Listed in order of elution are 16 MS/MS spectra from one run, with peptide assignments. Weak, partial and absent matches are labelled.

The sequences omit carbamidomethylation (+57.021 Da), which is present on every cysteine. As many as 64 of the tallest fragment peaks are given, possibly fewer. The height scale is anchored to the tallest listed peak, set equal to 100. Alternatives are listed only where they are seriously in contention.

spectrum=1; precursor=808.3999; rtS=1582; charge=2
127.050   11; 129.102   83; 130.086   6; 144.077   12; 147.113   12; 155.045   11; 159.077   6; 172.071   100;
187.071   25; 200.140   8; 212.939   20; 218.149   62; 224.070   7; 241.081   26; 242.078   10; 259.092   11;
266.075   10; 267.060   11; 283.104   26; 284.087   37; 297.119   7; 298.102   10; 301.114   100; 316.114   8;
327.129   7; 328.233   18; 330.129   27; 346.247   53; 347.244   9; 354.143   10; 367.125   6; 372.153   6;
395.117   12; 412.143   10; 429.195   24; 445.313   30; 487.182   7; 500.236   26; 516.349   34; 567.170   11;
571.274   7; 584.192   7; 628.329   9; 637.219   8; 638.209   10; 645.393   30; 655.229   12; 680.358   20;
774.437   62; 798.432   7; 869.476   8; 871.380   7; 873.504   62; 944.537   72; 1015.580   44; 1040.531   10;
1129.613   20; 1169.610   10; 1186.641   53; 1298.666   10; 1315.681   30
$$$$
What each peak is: nothing assigned
Candidate: no confident match

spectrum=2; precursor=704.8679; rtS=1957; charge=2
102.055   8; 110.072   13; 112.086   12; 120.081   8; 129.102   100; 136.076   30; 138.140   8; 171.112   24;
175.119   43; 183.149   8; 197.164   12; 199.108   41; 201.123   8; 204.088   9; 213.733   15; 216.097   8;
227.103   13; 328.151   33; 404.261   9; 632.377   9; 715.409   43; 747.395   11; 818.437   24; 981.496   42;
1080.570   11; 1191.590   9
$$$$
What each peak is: y1-H2O = 129.102 | y8 = 981.496 | b2 = 199.108 | b3 = 328.151 | immonium Y = 136.076 | a2 = 171.112 | y7 = 818.437 | PE internal = 227.103 | immonium R-NH3 = 112.086 | y9 = 1080.570 | y6 = 747.395 | y10-H2O = 1191.590 | y5 = 632.377 | y3 = 404.261 | immonium E = 102.055
Candidate: TPEVYADIDRTK selected as M+1
Probability: 90%
Chemical formula: C61H98N16O22
Share of listed intensity explained: 68%
Protein: Efflux pump membrane transporter (SAMN04488557_1866, A0A1I7NER9)
Residues: 734-745

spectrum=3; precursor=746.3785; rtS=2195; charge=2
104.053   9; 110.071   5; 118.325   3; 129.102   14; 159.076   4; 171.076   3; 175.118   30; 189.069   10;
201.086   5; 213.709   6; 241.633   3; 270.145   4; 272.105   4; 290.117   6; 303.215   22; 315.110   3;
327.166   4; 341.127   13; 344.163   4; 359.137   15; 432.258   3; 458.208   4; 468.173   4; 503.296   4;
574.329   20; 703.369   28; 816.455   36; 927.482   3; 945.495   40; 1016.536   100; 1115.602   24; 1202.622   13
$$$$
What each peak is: nothing assigned
Candidate: unidentified

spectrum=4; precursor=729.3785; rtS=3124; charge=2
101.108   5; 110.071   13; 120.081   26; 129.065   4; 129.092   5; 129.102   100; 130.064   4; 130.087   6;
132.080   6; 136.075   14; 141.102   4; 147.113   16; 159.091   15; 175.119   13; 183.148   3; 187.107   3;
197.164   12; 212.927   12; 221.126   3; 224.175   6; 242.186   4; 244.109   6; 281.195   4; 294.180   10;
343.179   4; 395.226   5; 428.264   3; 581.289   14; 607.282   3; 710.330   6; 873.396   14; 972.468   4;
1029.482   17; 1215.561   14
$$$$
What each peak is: y1-H2O = 129.102 | immonium F = 120.081 | y9 = 1029.482 | y1 = 147.113 | immonium W = 159.091 | y7 = 873.396 | immonium Y = 136.075 | y5 = 581.289 | y10 = 1215.561 | y2 = 294.180 | b2-H2O = 224.175 | y1-NH3 = 130.087 | y6 = 710.330 | WG internal = 244.109 | y3 = 395.226 | a1 = 101.108 | b2 = 242.186 | y8 = 972.468 | b3 = 428.264
Candidate: KLWGVYEGETFK selected as M+1
Probability: 99%
Chemical formula: C70H101N15O19
Share of listed intensity explained: 75%
Protein: SH3-like domain-containing protein (SAMN04488557_3436, A0A1I7NTL8)
Residues: 212-223

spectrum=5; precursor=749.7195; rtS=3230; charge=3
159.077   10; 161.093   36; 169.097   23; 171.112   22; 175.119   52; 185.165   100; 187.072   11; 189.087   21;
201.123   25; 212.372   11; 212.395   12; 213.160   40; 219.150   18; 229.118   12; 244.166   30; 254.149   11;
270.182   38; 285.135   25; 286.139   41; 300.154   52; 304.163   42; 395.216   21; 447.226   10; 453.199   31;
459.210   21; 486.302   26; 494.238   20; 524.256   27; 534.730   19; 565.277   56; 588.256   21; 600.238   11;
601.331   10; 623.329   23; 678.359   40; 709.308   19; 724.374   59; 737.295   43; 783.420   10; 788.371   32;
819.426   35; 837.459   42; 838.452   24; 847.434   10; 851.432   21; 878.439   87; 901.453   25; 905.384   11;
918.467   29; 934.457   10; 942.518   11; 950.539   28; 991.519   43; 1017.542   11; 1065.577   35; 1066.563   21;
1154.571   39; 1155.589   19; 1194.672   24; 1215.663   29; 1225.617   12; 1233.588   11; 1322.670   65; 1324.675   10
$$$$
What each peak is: nothing assigned
Candidate: unidentified

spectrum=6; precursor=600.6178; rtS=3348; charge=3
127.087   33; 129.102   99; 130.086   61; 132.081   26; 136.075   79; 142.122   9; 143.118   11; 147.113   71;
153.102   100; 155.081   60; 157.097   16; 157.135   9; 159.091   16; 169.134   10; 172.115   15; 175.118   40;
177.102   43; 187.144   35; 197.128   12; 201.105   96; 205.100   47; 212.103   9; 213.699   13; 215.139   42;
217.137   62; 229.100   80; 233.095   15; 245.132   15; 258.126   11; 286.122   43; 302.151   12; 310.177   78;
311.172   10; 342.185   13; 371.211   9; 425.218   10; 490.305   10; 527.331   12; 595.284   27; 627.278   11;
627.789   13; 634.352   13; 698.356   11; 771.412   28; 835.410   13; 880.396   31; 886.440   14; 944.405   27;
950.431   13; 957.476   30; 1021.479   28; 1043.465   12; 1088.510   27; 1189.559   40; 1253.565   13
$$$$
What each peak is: y1-H2O = 129.102 | immonium Y = 136.075 | y2 = 310.177 | y1 = 147.113 | y1-NH3 = 130.086 | b2 = 205.100 | GPM internal = 286.122 | a2 = 177.102 | y8-CH4SO = 957.476 | y6-CH4SO = 771.412 | y8 = 1021.479 | y10-CH4SO++ = 595.284 | y7-CH4SO = 886.440 | PMI internal = 342.185 | y6 = 835.410 | y5-CH4SO = 634.352 | y7 = 950.431 | y10 = 1253.565 | b3 = 302.151 | y10++ = 627.278 | y5 = 698.356
Candidate: FGPMITMADHM(+15.99)QIYK selected as M+1
Probability: 95%
Chemical formula: C80H123N19O22S3
Share of listed intensity explained: 44%

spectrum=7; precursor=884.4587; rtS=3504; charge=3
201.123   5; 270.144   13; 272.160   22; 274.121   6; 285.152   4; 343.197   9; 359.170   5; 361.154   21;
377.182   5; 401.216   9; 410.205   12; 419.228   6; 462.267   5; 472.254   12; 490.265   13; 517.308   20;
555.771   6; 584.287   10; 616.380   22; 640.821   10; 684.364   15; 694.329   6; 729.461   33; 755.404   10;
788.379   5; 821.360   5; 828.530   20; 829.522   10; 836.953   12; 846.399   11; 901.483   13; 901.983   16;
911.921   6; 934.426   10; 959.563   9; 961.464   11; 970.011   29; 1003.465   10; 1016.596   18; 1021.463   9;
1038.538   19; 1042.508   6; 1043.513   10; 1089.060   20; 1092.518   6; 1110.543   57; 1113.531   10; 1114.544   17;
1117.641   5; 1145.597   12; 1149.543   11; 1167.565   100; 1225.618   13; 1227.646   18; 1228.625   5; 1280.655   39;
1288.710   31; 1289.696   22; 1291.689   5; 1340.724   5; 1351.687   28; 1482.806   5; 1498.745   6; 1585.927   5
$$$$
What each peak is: y7 = 729.461 | y13 = 1288.710 | y18++ = 970.011 | y6 = 616.380 | b3 = 361.154 | y8 = 828.530 | y20++ = 1089.060 | y5 = 517.308 | y19++ = 1038.538 | y10 = 1016.596 | y17++ isotope = 901.983 | y17++ = 901.483 | y22++ = 1225.618 | y16++ = 836.953 | y21++ = 1145.597 | b15++ = 846.399 | b17++ = 961.464 | SAAI internal = 343.197 | y9 = 959.563 | b6-H2O = 694.329 | b16++ = 911.921 | b2 = 201.123 | y11 = 1117.641
Candidate: SLCLTHHERLDGNTGMVLVSAAIR selected as M+1
Probability: 99%
Chemical formula: C111H188N36O35S2
Share of listed intensity explained: 39%
Protein: Invasion protein IalB, involved in pathogenesis (SAMN04488557_3707, A0A1I7NV37)
Residues: 92-115

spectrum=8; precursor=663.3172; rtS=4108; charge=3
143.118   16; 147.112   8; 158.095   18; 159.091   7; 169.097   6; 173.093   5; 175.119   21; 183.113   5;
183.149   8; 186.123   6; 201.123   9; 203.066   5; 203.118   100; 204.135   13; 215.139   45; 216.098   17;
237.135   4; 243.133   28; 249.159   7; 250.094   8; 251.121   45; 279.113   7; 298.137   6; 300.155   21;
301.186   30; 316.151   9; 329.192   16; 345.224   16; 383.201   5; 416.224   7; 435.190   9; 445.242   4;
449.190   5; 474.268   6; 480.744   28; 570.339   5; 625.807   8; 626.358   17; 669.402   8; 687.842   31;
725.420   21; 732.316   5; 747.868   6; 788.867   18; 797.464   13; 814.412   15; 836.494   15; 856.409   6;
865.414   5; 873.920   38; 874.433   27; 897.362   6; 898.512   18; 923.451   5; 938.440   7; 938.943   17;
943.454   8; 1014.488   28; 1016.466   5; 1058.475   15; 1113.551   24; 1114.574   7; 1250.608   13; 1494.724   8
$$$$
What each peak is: a2 = 251.121 | y3 = 301.186 | y10 = 1014.488 | y11 = 1113.551 | y2 = 204.135 | y12 = 1250.608 | y14 = 1494.724 | y9 = 943.454 | y12++ = 625.807 | y1 = 147.112 | b2 = 279.113 | y14++ = 747.868 | y2-H2O = 186.123 | y5 = 445.242
Candidate: FMSQPFHVAEVFTGSPGK with a sodium ion in place of a proton (+21.982 Da) (unlocalised)
Probability: 90%

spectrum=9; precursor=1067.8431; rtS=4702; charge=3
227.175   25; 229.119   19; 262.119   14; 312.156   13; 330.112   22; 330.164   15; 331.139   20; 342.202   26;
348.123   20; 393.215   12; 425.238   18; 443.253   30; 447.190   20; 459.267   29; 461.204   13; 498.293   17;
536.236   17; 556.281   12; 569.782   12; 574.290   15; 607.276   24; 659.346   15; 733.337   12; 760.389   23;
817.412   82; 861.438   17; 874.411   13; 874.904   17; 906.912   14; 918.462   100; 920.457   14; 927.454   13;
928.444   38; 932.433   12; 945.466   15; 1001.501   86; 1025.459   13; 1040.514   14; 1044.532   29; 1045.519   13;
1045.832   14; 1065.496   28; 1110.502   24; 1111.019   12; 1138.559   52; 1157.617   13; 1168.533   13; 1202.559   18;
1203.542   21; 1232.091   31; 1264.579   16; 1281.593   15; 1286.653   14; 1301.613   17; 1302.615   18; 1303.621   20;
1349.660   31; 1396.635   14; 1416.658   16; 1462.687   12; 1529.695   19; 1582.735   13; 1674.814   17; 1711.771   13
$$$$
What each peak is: y9 = 918.462 | y10-CH4SO = 1001.501 | y11-CH4SO = 1138.559 | b4 = 443.253 | y4 = 459.267 | y10 = 1065.496 | b3 = 342.202 | b2 = 227.175 | y7 = 760.389 | DTM-H2O internal = 330.112 | y12-CH4SO 2nd isotope = 1303.621 | DTMV internal = 447.190 | DTM internal = 348.123 | y11 = 1202.559 | y12-CH4SO isotope = 1302.615 | b4-H2O = 425.238 | y8 = 861.438 | y12-CH4SO = 1301.613 | y6 = 659.346 | b5 = 574.290 | IDT internal = 330.164 | IDT-H2O internal = 312.156 | IDTM internal = 461.204 | b5-H2O = 556.281
Candidate: LIDTMVKDGLWDAFNNYHM(+15.99)GTTAENVAR selected as M+3
Probability: 85%
Chemical formula: C139H212N38O45S2
Share of listed intensity explained: 47%

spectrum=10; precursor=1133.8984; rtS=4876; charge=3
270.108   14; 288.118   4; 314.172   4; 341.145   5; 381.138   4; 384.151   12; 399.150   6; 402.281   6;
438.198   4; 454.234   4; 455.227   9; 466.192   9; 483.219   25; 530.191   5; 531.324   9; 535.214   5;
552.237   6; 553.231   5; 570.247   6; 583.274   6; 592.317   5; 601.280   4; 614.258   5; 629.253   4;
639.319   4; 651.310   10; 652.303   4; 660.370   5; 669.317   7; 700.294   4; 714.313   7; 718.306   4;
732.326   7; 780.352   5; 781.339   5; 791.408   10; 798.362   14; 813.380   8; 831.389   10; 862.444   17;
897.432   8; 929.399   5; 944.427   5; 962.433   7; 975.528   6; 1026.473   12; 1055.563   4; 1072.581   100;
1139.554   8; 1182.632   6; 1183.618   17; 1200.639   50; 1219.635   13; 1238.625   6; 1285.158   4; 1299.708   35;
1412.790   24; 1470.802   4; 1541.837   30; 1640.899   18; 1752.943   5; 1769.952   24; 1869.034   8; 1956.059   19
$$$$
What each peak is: y9 = 1072.581 | y10 = 1200.639 | y11 = 1299.708 | y13 = 1541.837 | PGDNV internal = 483.219 | y12 = 1412.790 | y15 = 1769.952 | y17 = 1956.059 | y14 = 1640.899 | y10-NH3 = 1183.618 | y7 = 862.444 | PGD internal = 270.108 | y22++ = 1219.635 | PGDN internal = 384.151 | b8 = 831.389 | y6 = 791.408 | y4 = 531.324 | b8-H2O = 813.380 | y16 = 1869.034 | b9 = 962.433 | b7 = 732.326 | b7-H2O = 714.313 | PGDNVS internal = 570.247 | y3 = 402.281 | y10-H2O = 1182.632 | y8 = 975.528 | b6-H2O = 583.274 | b9-H2O = 944.427 | y10-NH3++ = 592.317 | y5 = 660.370 | y23++ = 1285.158 | y9-NH3 = 1055.563 | b6 = 601.280 | EGT internal = 288.118 | b3 = 314.172 | b5-H2O = 454.234
Candidate: LAEGTEMVMPGDNVSVT(+27.99)VELVQPIAMEEKVR
Probability: 90%
Chemical formula: C145H243N37O50S3
Share of listed intensity explained: 76%
Protein: Elongation factor Tu (tuf, A0A1I7ND00)
Residues: 352-382

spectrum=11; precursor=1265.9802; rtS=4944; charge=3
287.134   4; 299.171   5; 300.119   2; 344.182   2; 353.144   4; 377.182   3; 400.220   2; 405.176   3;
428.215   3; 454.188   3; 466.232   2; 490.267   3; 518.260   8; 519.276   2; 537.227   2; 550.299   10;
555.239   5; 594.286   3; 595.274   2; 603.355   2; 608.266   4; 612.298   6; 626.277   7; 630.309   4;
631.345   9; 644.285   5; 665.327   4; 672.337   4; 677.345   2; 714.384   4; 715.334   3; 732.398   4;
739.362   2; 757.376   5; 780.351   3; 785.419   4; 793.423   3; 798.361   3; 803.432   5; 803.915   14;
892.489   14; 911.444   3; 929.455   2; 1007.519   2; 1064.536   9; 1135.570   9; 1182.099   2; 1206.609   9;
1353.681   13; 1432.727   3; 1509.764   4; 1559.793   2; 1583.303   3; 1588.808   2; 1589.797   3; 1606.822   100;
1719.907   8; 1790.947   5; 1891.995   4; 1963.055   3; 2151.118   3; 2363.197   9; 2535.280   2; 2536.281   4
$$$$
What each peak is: y15 = 1606.822 | y7 = 892.489 | y15++ = 803.915 | y12 = 1353.681 | y4 = 550.299 | y11 = 1206.609 | y23 = 2363.197 | y9 = 1064.536 | PSGYLI internal = 631.345 | y10 = 1135.570 | y16 = 1719.907 | PSGYL internal = 518.260 | b6-H2O = 612.298 | b3 = 299.171 | y17 = 1790.947 | y14 = 1509.764 | y5 = 665.327 | b6 = 630.309 | y18 = 1891.995 | y25 isotope = 2536.281 | PSGY internal = 405.176 | y15-NH3 = 1589.797 | b14 = 1432.727 | y6 = 793.423 | y31++ = 1583.303 | b4 = 428.215 | y21 = 2151.118 | y15-H2O = 1588.808 | a4 = 400.220 | y12++ = 677.345 | y23++ = 1182.099 | PDS internal = 300.119 | y8 = 1007.519 | y25 = 2535.280 | LET internal = 344.182
Candidate: GQLETTPSGYLITAPDSTATAIPGVFAAGDVKDEVFR selected as M+1
Probability: 99%
Chemical formula: C169H264N42O57
Share of listed intensity explained: 75%

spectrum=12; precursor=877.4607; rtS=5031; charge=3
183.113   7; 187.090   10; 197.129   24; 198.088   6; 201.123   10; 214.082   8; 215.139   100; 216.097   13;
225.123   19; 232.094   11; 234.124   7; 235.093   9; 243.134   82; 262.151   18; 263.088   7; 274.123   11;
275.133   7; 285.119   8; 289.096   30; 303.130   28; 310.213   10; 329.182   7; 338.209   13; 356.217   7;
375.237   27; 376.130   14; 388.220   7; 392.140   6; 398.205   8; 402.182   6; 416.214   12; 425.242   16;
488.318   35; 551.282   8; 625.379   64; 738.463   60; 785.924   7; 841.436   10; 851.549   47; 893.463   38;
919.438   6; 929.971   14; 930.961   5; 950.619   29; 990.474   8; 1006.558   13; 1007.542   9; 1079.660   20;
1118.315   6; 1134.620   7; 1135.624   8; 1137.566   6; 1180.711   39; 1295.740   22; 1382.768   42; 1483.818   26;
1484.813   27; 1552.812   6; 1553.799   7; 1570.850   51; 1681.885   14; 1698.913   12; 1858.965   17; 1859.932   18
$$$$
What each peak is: a2 = 215.139 | b2 = 243.134 | y5 = 625.379 | y6 = 738.463 | y14 = 1570.850 | y7 = 851.549 | y12 = 1382.768 | y10 = 1180.711 | y4 = 488.318 | CQ internal = 289.096 | y8 = 950.619 | SSGA internal = 303.130 | y13 isotope = 1484.813 | y3 = 375.237 | y13 = 1483.818 | y11 = 1295.740 | y9 = 1079.660 | b2-H2O = 225.123 | y2 = 262.151 | b4-H2O = 425.242 | y15-NH3 = 1681.885 | CQS internal = 376.130 | y16++ = 929.971 | QS internal = 216.097 | b3-H2O = 338.209 | y15 = 1698.913 | SSG internal = 232.094 | IC internal = 274.123 | IS internal = 201.123 | y15-NH3++ = 841.436 | SSG-H2O internal = 214.082 | y14++ = 785.924 | IS-H2O internal = 183.113 | b3 = 356.217 | y14-NH3 = 1553.799 | SGAI internal = 329.182 | ICQ internal = 402.182 | QS-H2O internal = 198.088 | y21++ = 1137.566
Candidate: ELISSGAICQSTSDTEVILHLLSR selected as M+1
Probability: 99%
Chemical formula: C111H189N31O40S
Share of listed intensity explained: 78%

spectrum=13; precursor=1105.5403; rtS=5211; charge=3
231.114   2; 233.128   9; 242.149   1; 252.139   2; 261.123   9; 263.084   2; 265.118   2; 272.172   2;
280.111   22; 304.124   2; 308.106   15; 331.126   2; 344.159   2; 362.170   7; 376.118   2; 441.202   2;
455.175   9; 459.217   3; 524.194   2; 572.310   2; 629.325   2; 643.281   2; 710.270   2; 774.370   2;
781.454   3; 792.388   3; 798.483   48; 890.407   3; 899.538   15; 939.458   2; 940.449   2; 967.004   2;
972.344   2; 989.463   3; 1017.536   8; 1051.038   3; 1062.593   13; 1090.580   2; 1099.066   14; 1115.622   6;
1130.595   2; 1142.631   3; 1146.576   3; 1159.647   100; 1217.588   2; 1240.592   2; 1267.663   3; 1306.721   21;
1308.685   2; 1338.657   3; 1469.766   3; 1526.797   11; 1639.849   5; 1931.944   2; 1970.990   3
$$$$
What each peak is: y10 = 1159.647 | y7 = 798.483 | a2 = 280.111 | y11 = 1306.721 | b2 = 308.106 | y8 = 899.538 | y9 = 1062.593 | y13 = 1526.797 | b3 = 455.175 | PY-CO internal = 233.128 | PY internal = 261.123 | PYT internal = 362.170 | y12 = 1469.766 | y10-NH3 = 1142.631 | KTND internal = 459.217 | y7-NH3 = 781.454 | TND internal = 331.126 | PYT-H2O internal = 344.159 | b5-H2O = 710.270 | b4-H2O = 524.194 | EDM internal = 376.118 | YT internal = 265.118 | QL internal = 242.149
Candidate: CFFSWEDMIKTNDLGYFPYTPATQLIR selected as M+1
Probability: 65%
Competing matches: CFFSWEDMIKTN(+0.98)DLGYFPYTPATQLIR (25%)
A deamidated peptide is hard to tell from a heavier isotope of the unmodified one.
Protein: Serine--glyoxylate aminotransferase (SAMN04488557_3114, A0A1I7NRR5)
Residues: 227-253

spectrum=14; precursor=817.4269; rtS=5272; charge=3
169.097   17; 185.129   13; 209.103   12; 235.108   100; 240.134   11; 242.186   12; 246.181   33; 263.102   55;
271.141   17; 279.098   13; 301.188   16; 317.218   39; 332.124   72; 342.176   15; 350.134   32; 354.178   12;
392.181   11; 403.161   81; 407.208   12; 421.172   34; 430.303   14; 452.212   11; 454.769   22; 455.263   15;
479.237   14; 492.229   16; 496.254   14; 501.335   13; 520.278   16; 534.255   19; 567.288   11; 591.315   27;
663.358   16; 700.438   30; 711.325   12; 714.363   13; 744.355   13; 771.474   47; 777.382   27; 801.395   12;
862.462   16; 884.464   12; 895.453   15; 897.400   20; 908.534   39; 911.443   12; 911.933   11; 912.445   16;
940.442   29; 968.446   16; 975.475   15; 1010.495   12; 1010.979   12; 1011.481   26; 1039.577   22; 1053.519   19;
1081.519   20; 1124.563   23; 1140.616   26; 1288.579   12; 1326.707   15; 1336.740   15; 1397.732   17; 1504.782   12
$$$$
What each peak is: a2 = 235.108 | b2 = 263.102 | y8 = 771.474 | y3 = 317.218 | y9 = 908.534 | y2 = 246.181 | y7 = 700.438 | b18++ isotope = 1011.481 | y11 = 1140.616 | y10 = 1039.577 | y9++ = 454.769 | AAQ internal = 271.141 | IKDY internal = 520.278 | AAQA internal = 342.176 | b17++ = 975.475 | y4 = 430.303 | b7-NH3 = 744.355 | y5 = 501.335 | b16++ = 911.443 | b18++ = 1010.979 | DYI internal = 392.181
Candidate: DFAAIKDYIAW(+15.99)TMHAAQAIAVK
Probability: 90%
Chemical formula: C113H172N28O31S
Share of listed intensity explained: 41%
Protein: Formylmethanofuran dehydrogenase, subunit A (SAMN04488557_3754, A0A1I7NVB7)
Residues: 161-182

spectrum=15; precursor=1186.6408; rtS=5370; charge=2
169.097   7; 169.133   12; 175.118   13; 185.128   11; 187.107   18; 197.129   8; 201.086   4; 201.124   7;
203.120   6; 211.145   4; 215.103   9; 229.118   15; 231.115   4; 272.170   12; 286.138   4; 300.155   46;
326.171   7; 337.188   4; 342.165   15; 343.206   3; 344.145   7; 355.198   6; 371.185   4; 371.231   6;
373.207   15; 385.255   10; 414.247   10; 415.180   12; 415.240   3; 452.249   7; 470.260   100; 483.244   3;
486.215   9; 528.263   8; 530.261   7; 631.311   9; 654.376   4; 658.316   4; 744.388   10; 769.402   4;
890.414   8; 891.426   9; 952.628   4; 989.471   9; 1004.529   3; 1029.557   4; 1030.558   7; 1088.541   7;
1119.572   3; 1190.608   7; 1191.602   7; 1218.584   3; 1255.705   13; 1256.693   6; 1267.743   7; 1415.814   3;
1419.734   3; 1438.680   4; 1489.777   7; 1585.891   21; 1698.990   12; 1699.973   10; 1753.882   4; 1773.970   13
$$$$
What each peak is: y4 = 470.260 | b3 = 300.155 | y3 = 373.207 | DVEA internal = 415.180 | b2 = 185.128 | PVSAFE internal = 631.311 | b5 = 528.263 | y4-H2O = 452.249 | y9 isotope = 1030.558 | DVE internal = 344.145 | b14 = 1489.777 | y3-H2O = 355.198 | y9 = 1029.557 | y6 = 654.376 | y7 = 769.402
Candidate: ALDVEAPVSAFEIFLDALPPEK selected as M+1
Probability: 85%
Chemical formula: C111H171N23O34
Share of listed intensity explained: 40%
Protein: Phenylalanine--tRNA ligase beta subunit (pheT, A0A1I7MU44)
Residues: 682-703

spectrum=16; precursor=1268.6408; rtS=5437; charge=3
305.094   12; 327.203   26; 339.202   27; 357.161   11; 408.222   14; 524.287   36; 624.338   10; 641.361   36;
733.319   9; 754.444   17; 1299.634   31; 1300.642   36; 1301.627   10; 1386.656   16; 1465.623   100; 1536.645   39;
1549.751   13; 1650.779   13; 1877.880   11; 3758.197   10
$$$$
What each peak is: b7 = 641.361 | y4 = 524.287 | y11 isotope = 1300.642 | y11 = 1299.634 | IPQ internal = 339.202 | b3 = 327.203 | b8 = 754.444 | y12 = 1386.656 | y13 = 1549.751 | y17 = 1877.880 | b7-NH3 = 624.338
Candidate: NVLASGVIPQISVIM(+15.99)GPCAGGDVYSPAMTDFIFMVK selected as M+3
Probability: 50%
Competing matches: NVLASGVIP(+15.99)QISVIMGPCAGGDVYSPAMTDFIFMVK selected as M+3 (5%); NVLASGVIPQISVIMGP(+15.99)CAGGDVYSPAMTDFIFMVK selected as M+3 (5%)
The doubt is over which residue is modified.

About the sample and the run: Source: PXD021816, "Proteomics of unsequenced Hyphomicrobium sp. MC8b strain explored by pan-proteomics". Species: Hyphomicrobium sp. MC8b. Sample details: strain: MC8b; material: cells; medium: mineral minimal medium; time: exponential phase; genome: PRJEB40967. Digestion enzyme: trypsin. Run on Q Exactive HF.